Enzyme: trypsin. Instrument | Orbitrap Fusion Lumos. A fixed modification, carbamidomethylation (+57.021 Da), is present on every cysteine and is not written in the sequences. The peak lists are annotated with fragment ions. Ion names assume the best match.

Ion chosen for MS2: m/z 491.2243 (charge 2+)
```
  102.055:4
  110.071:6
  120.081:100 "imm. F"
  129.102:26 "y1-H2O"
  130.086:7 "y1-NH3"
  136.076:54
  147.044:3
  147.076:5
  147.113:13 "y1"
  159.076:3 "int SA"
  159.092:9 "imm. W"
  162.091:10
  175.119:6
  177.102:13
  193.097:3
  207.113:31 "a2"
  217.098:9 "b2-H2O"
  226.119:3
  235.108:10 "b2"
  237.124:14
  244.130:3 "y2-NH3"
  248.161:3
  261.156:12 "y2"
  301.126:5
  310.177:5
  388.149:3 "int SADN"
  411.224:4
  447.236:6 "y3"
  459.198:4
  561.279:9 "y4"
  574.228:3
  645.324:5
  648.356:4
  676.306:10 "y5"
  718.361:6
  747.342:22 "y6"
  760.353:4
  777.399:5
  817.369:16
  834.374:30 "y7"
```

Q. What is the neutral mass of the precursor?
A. 980.434 Da, calculated as (m/z − 1.00728) × 2.

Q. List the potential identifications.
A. FSADNWNK
Estimated confidence: 99%

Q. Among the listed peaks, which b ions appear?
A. b2.